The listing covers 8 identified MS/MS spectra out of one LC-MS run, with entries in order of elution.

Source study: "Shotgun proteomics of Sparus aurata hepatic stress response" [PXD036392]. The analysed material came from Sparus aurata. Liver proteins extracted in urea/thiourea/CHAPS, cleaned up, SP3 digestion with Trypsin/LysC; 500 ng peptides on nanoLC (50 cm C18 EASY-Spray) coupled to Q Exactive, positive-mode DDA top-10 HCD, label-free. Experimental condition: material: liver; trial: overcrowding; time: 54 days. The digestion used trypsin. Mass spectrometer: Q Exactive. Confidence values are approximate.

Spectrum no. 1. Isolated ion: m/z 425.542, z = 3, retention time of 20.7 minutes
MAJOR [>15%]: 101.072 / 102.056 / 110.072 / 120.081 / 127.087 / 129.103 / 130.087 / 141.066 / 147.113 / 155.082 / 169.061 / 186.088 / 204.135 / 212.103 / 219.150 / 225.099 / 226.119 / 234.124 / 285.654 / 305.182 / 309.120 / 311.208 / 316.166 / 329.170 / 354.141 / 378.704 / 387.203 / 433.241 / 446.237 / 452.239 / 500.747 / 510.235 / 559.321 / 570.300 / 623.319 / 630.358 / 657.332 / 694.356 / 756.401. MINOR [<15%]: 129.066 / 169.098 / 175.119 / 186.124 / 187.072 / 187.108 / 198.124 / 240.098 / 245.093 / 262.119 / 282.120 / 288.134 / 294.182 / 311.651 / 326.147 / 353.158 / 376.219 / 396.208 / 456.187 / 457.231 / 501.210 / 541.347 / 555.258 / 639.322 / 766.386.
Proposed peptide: EGANFVSHGATGK (confidence 0.99)
Ions assigned: 101.072 [int GA-28], 102.056 [a1], 110.072 [Imm-H], 120.081 [Imm-F], 129.066 [int GA], 129.103 [y1-18], 130.087 [y1-17], 147.113 [y1], 169.061 [b2-18], 186.088 [int AN], 186.124 [y2-18], 187.072 [b2], 187.108 [y2-17], 204.135 [y2], 225.099 [int SH], 234.124 [int NF-28], 240.098 [b3-18], 262.119 [int NF], 282.120 [int SHG], 285.654 [y6^2+], 305.182 [y3], 329.170 [y7^2+], 353.158 [int SHGA], 354.141 [b4-18], 376.219 [y4], 378.704 [y8^2+], 433.241 [y5], 452.239 [y9^2+], 500.747 [y10-17^2+], 501.210 [b5-18], 570.300 [y6], 639.322 [y7-18], 657.332 [y7], 756.401 [y8]
Likely also present: GPAISM(ox)TR, charge 2, m/z 424.72; its peaks: 155.082 [b2], 175.119 [y1], 226.119 [b3], 510.235 [y4], 623.319 [y5], 694.356 [y6]

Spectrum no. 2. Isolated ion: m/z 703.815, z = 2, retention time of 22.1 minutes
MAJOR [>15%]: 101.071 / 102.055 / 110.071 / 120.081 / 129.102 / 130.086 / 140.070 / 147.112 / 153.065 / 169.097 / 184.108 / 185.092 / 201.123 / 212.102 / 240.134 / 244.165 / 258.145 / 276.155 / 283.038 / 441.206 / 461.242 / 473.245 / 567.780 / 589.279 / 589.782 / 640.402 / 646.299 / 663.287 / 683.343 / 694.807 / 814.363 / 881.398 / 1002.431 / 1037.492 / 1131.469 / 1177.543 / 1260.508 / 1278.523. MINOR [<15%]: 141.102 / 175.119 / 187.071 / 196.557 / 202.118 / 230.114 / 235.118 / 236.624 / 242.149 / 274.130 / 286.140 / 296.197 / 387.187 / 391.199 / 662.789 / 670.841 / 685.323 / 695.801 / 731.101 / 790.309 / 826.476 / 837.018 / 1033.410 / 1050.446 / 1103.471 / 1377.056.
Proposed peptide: DLQGRDEMGEEK (confidence 0.99)
Ions assigned: 101.071 [Imm-Q], 102.055 [Imm-E], 129.102 [y1-18], 130.086 [y1-17], 147.112 [y1], 201.123 [a2], 258.145 [y2-18], 276.155 [y2], 387.187 [y3-18], 646.299 [y11^2+], 685.323 [b6], 694.807 [parent-18^2+], 814.363 [b7], 1002.431 [b9], 1033.410 [y9-17], 1050.446 [y9], 1103.471 [a10], 1131.469 [b10], 1260.508 [b11]

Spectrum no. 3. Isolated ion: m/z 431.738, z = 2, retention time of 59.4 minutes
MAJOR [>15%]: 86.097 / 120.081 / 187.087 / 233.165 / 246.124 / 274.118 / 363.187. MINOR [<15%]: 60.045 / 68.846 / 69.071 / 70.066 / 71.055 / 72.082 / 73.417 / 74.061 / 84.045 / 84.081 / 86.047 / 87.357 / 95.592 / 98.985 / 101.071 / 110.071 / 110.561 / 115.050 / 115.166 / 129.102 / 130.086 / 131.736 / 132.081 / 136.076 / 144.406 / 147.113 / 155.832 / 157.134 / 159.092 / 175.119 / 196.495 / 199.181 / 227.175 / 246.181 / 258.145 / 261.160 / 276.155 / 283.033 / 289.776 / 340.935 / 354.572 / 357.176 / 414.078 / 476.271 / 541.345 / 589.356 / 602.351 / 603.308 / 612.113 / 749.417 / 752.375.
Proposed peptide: SWIISEK (confidence 0.95)
Ions assigned: 60.045 [a1], 84.045 [Imm-E-18], 84.081 [Imm-K-17], 86.097 [Imm-L/I], 129.102 [y1-18], 130.086 [y1-17], 147.113 [y1], 159.092 [Imm-W], 199.181 [int II-28], 227.175 [int II], 246.124 [a2], 258.145 [y2-18], 274.118 [b2], 276.155 [y2], 363.187 [y3], 476.271 [y4], 589.356 [y5]

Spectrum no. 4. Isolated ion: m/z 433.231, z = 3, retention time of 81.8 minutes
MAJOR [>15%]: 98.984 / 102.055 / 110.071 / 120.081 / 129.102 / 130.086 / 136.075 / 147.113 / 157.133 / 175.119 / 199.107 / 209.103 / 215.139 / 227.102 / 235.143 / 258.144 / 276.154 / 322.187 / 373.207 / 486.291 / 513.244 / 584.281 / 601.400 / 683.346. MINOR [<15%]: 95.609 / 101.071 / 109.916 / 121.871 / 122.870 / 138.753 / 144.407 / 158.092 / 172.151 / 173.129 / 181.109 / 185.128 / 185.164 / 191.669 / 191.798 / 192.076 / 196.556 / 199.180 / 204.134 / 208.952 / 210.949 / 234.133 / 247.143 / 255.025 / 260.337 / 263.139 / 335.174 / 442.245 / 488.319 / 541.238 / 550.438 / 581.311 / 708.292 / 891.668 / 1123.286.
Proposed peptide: AHLFDVELPEK (confidence 0.99)
Ions assigned: 102.055 [Imm-E], 110.071 [Imm-H], 120.081 [Imm-F], 129.102 [y1-18], 130.086 [y1-17], 147.113 [y1], 181.109 [a2], 199.107 [int PE-28], 209.103 [b2], 227.102 [int PE], 258.144 [y2-18], 276.154 [y2], 322.187 [b3], 373.207 [y3], 486.291 [y4], 513.244 [int HLFD], 584.281 [b5], 683.346 [b6]

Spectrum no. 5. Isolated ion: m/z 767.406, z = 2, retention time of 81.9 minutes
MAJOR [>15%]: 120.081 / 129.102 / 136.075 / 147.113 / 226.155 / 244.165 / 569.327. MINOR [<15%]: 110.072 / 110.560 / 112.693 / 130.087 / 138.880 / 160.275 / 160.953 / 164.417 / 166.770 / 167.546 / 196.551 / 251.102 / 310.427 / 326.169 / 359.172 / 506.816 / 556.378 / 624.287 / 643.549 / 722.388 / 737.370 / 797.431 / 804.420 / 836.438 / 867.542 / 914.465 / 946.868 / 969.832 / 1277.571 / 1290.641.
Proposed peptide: NPFQHIVEPLDPK (confidence 0.99)
Ions assigned: 110.072 [Imm-H], 120.081 [Imm-F], 129.102 [y1-18], 130.087 [y1-17], 147.113 [y1], 226.155 [y2-18], 244.165 [y2], 326.169 [int VEP], 359.172 [b3], 569.327 [y5], 624.287 [b5], 737.370 [b6], 797.431 [y7], 836.438 [b7], 1290.641 [b11]

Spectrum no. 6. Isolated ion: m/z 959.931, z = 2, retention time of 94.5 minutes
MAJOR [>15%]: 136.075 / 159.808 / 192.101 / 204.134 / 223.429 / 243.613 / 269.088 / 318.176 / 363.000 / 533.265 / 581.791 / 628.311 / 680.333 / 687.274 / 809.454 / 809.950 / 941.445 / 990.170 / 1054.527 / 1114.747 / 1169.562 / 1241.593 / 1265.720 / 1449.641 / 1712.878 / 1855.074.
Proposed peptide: YTGNNEADLFNFNTNGK (confidence 0.90)
Ions assigned: 136.075 [Imm-Y], 204.134 [y2], 318.176 [y3], 533.265 [y5], 680.333 [y6], 941.445 [y8], 1054.527 [y9], 1169.562 [y10]

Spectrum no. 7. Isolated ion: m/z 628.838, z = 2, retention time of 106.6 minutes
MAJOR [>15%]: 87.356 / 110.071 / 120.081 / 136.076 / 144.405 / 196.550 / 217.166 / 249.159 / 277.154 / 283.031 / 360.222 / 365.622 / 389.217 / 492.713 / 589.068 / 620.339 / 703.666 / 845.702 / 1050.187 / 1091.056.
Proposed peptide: YLFNVPYGVGK (confidence 0.90)
Ions assigned: 120.081 [Imm-F], 136.076 [Imm-Y], 249.159 [a2], 277.154 [b2], 360.222 [y4], 620.339 [y6]

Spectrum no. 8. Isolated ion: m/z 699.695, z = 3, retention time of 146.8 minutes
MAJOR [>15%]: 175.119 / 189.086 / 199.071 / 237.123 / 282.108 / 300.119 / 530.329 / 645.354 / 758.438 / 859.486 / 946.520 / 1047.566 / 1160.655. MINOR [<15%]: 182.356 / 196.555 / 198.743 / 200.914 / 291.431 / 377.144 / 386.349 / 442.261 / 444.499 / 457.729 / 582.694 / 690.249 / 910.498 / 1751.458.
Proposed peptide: DTTYASVAQITSTLDLLER (confidence 0.90)
Ions assigned: 175.119 [y1], 189.086 [a2], 199.071 [b2-18], 300.119 [b3-18], 530.329 [y4], 645.354 [y5], 758.438 [y6], 859.486 [y7], 946.520 [y8], 1047.566 [y9], 1160.655 [y10]